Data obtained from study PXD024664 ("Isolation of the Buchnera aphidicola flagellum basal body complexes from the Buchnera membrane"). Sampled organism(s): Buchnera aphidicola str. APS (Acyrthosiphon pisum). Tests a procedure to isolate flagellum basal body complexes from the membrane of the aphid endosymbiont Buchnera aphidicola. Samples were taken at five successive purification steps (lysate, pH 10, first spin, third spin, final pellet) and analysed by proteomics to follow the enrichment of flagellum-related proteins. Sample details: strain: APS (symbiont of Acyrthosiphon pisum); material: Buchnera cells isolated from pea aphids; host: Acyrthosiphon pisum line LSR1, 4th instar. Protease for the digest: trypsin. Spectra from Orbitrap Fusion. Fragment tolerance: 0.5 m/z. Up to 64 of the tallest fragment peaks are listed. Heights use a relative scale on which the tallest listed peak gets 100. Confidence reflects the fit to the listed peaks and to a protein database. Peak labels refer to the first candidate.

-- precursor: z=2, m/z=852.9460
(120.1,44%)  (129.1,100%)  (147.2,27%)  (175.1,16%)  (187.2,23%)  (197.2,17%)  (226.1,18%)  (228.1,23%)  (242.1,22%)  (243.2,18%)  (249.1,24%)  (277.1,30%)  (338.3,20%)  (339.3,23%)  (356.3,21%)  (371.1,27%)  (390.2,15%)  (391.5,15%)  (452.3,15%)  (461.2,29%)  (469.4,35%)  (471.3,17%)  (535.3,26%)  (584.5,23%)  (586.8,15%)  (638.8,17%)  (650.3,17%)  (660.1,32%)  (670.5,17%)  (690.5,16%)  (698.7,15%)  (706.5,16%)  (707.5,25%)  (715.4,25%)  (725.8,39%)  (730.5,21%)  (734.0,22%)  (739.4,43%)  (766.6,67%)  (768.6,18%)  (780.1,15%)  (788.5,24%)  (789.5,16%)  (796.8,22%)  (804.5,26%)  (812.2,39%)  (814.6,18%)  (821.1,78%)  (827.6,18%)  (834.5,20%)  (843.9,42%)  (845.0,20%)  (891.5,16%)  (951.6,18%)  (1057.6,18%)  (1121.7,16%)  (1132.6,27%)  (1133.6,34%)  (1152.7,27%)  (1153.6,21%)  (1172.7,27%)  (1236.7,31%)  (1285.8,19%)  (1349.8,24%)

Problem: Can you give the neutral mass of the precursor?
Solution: Taking the proton mass 1.00728 off the m/z and then multiplying by 2 gives 1703.877 Da.

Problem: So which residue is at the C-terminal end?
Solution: Lysine, i.e. K.

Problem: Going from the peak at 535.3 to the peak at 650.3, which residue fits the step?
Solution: Gap 115.0: aspartate (D), residue mass 115.0.

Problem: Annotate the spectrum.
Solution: 147.2 (y1 +K) | 535.3 (y4 +M[Oxidation]QL) | 650.3 (y5 +D) | 891.5 (y7 +IK) | 1121.7 (y9 +DD) | 1236.7 (y10 +D) | 1349.8 (y11 +L) | 739.4 (y12^2 +K) | 796.8 (y13^2 +N) | 356.3 (b3 +LNK) | 469.4 (b4 +L) | 584.5 (b5 +D) | 814.6 (b7 +DD) | 780.1 (b13^2) | 129.1 (y1-H2O) | 338.3 (b3-H2O) | 339.3 (b3-NH3) | 452.3 (b4-NH3) | 1152.7 (b10-H2O) | 843.9 (prec-H2O^2)

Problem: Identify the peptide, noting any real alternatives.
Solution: LNKLDDDIKDM[Oxidation]QLK
How sure: very strong, 99%

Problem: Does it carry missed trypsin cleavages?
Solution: Cleavage did not occur after K3 and K9; the total is 2.

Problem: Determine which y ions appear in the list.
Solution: y1, y4, y5, y7, y9, y10, y11, y12 and y13.

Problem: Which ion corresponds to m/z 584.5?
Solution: Assignment for m/z 584.5: b5, i.e. the first 5 residues (LNKLD), charge 1+.